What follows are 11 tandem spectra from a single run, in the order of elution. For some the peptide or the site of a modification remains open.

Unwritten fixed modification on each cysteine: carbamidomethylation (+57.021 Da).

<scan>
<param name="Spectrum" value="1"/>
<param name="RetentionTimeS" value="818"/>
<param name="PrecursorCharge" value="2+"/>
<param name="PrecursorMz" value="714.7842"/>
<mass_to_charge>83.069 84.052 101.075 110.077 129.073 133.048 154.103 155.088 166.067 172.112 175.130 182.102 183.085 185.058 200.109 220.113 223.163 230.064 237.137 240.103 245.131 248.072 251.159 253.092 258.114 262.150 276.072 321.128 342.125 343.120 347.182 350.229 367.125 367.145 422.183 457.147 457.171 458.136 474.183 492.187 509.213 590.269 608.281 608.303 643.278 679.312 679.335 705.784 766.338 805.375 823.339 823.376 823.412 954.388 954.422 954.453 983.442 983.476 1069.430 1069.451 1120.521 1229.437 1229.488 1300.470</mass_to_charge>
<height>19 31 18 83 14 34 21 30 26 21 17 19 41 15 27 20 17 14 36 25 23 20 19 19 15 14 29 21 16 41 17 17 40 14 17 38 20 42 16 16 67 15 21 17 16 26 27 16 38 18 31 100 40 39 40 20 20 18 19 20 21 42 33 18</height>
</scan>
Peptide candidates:
1) QACDMGSAVSCSR 99%
PTMs: only the fixed ones
Intensity explained: 41%
Cleavages seen: 11 of 12
Observed mass: 1427.554 Da
Fragment annotation:
823.376: y8
509.213: y4
458.136: b4-NH3
343.120: b3-NH3
954.422: y9
457.147: b4-H2O
766.338: y7
1229.488: y11
200.109: b2
679.312: y6
245.131: y2-NH3
172.112: a2
608.281: y5
248.072: internal SC
1069.430: y10
1300.470: y12
101.075: a1
805.375: y8-H2O
422.183: y3
342.125: b3-H2O
492.187: y4-NH3
705.784: parent-H2O(2+)
590.269: y5-H2O
262.150: y2

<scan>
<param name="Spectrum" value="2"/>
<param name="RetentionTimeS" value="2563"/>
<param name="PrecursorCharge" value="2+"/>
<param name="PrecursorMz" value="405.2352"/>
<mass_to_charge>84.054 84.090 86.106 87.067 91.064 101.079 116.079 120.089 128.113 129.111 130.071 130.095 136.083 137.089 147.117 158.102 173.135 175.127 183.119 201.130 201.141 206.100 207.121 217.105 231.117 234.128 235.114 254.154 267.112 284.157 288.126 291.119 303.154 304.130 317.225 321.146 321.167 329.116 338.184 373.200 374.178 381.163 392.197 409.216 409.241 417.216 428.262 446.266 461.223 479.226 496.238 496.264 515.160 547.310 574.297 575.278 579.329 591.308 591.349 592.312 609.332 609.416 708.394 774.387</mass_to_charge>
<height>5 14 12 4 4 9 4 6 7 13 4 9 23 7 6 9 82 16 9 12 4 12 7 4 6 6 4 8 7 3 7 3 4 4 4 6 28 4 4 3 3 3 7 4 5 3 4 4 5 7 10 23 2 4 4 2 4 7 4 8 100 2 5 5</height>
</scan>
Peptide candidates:
1) TVLSAYR 99%
PTMs: none
Intensity explained: 47%
Cleavages seen: 5 of 6
Observed mass: 808.456 Da
Fragment annotation:
609.332: y5
173.135: a2
496.264: y4
129.111: immonium R
201.130: b2
183.119: b2-H2O
592.312: y5-NH3
392.197: y3-NH3
591.308: y5-H2O
479.226: y4-NH3
321.146: y2-NH3
708.394: y6
338.184: y2
409.216: y3

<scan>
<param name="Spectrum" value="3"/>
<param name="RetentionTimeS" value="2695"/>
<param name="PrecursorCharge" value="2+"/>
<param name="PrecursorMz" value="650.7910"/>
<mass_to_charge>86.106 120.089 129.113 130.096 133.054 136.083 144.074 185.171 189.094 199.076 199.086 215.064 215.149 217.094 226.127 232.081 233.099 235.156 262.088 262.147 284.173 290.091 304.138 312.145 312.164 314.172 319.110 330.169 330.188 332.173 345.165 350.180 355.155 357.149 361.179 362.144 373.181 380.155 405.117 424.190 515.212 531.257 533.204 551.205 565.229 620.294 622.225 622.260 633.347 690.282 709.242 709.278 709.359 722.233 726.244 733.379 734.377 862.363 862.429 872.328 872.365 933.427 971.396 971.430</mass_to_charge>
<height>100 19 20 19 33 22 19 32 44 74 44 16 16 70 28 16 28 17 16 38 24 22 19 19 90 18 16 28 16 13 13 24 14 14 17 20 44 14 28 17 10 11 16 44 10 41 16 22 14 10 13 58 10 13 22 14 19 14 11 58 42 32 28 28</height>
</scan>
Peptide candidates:
1) DTIVYSACEDK 99%
PTMs: only the fixed ones
Intensity explained: 37%
Cleavages seen: 6 of 10
Observed mass: 1299.567 Da
Fragment annotation:
312.164: b3-H2O
199.076: b2-H2O
709.278: y6
872.328: y7
189.094: a2
373.181: y3-H2O
551.205: y4
262.147: y2
330.169: b3
405.117: internal CED
971.430: y8
350.180: internal VYS
622.260: y5
319.110: internal SAC
533.204: y4-H2O
355.155: y6(2+)

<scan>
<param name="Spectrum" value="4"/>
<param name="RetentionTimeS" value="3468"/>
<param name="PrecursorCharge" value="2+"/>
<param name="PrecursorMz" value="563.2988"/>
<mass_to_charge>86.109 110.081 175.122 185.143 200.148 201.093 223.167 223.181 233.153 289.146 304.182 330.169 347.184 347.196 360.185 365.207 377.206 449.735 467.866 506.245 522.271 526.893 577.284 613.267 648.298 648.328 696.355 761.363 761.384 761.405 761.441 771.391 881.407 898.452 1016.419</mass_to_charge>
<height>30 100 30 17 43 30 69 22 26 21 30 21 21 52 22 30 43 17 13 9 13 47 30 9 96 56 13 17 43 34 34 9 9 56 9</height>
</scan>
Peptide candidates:
1) NIHIAAEAMR 99%
PTMs: none
Intensity explained: 38%
Cleavages seen: 7 of 9
Observed mass: 1124.583 Da
Fragment annotation:
648.328: y6
898.452: y8
377.206: y3
200.148: a2
761.405: y7
365.207: b3
577.284: y5
175.122: y1
360.185: y3-NH3
289.146: y5(2+)
347.184: b3-H2O
449.735: y8(2+)
506.245: y4
881.407: y8-NH3

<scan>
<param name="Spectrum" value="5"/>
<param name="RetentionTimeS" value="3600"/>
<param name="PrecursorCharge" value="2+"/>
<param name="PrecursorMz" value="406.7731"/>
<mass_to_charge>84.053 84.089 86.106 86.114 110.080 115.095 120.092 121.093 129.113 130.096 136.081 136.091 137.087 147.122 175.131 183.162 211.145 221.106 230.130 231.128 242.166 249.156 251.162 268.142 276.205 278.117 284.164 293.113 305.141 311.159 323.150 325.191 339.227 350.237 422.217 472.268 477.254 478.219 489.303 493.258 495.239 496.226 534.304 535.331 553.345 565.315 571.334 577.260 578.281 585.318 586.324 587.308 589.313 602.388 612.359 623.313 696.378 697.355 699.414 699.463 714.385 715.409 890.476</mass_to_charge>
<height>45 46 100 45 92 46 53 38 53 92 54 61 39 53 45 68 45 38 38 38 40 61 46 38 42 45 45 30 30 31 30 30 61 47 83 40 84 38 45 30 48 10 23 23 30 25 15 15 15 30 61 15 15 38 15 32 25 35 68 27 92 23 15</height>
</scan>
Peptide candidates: not identified
Observed mass: 811.532 Da

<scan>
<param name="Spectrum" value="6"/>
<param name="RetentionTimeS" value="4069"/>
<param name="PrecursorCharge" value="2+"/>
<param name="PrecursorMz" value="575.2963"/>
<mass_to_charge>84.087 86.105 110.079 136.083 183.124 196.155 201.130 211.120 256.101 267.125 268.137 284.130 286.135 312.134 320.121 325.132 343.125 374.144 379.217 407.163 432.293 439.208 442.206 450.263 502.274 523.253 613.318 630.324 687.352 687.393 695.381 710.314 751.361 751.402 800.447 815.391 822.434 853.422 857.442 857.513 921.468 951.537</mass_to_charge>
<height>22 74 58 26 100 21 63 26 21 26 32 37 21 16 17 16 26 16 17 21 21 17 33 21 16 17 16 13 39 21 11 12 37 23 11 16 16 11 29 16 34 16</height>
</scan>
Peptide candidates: not identified
Observed mass: 1148.578 Da

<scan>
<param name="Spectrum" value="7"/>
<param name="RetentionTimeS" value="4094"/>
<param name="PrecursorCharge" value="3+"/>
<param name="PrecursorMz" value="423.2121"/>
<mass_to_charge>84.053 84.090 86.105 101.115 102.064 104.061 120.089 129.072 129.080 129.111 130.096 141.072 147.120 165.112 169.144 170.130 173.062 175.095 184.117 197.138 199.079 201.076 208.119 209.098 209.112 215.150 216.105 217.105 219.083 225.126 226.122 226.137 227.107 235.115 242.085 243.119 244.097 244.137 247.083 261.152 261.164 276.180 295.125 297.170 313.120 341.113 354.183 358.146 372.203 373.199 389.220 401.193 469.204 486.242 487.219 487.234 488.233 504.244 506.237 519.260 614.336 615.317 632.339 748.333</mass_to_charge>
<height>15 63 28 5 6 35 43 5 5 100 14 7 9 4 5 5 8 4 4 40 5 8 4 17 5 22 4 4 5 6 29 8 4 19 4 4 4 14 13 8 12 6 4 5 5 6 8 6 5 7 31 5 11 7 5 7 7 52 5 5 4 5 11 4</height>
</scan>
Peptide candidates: no confident match
Observed mass: 1266.614 Da

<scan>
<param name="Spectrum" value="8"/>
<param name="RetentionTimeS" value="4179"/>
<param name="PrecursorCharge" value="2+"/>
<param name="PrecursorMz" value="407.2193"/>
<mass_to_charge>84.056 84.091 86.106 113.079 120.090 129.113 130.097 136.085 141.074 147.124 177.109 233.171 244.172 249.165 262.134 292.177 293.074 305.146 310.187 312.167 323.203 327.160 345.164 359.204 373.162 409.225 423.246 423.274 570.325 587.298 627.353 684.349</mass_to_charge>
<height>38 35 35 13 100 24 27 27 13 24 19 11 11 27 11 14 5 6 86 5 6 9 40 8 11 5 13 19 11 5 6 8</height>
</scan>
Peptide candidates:
1) EGGFLYK 99%
PTMs: none
Intensity explained: 21%
Cleavages seen: 5 of 6
Observed mass: 812.424 Da
Fragment annotation:
310.187: y2
423.274: y3
373.162: b4-H2O
570.325: y4
684.349: y6
627.353: y5

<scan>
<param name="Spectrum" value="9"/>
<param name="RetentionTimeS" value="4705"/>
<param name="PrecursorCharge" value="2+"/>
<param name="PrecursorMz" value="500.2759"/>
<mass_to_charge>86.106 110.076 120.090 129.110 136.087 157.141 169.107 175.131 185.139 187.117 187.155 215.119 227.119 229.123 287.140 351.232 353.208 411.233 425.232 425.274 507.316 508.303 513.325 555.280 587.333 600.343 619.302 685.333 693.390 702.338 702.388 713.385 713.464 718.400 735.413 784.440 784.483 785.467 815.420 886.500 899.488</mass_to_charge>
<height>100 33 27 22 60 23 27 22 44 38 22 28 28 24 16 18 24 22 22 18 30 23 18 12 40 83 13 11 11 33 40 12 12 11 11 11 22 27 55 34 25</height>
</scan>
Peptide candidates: unknown
Observed mass: 998.537 Da

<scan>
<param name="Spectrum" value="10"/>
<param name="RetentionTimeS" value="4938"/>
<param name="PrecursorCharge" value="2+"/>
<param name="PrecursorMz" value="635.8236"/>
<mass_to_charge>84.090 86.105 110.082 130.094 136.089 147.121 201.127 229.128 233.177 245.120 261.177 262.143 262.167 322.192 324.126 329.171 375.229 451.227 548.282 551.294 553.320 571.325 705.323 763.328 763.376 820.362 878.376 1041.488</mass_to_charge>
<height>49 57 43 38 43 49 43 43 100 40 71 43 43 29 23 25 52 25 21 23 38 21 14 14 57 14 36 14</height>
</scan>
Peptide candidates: none found
Observed mass: 1269.633 Da

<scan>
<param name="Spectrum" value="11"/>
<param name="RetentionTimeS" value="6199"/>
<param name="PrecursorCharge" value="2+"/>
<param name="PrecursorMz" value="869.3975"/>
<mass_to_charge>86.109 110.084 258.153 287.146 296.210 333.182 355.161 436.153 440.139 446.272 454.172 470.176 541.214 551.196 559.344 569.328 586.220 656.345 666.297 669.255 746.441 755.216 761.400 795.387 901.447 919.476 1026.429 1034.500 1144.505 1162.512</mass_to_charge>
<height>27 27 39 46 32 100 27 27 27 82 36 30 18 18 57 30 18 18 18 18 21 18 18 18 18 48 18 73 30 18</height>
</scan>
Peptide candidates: unknown
Observed mass: 1736.780 Da

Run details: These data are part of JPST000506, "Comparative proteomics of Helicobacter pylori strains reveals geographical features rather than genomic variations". Proteolysis was carried out with trypsin.